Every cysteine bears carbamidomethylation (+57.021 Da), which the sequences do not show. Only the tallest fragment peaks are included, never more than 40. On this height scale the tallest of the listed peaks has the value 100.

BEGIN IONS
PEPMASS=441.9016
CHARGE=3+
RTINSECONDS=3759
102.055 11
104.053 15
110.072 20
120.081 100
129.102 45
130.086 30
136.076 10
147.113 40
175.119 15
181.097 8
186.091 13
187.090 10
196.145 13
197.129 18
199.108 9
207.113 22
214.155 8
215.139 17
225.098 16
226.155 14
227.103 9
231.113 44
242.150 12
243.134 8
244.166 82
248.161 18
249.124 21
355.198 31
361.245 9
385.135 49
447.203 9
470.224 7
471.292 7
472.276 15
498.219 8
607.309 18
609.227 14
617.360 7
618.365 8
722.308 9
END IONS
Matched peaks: 385.135 is int. PN(+0.98)GD, 129.102 is y_1-H2O, 147.113 is y_1, 130.086 is y_1-NH3, 110.072 is imm(H), 248.161 is y_2, 225.098 is b_2, 472.276 is y_4-NH3, 609.227 is b_6, 361.245 is y_3, 722.308 is b_7, 498.219 is int. PN(+0.98)GDL, 471.292 is y_4-H2O
Likeliest peptide: SHPN(+0.98)GDLLQLTK 90%
Modified residues: deamidation on N4 | Monoisotopic mass: 1322.6830 Da | Precursor error: -0.0 ppm | Explained intensity: 34% | Bond coverage: 6 of 11 | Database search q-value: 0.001 | Observed mass: 1322.683 Da | Residues the ladder does not order: S1-H2, P3-D6, L8-Q9

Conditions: The analysed material came from Staphylococcus aureus. The study asks how a phage-resistant clinical Staphylococcus aureus strain of sequence type 239 responds to infection with a Herelleviridae phage. Exponential cultures were either infected with phage vB_SauM-515A1 at MOI 10 or left uninfected for 30 min, in three biological replicates, and analysed by proteomics alongside transcriptomics. Recorded for this sample: strain: SA191REV (sequence type 239); material: cells; medium: LB. The protein sample was treated with trypsin for digestion. Spectra from Q Exactive HF.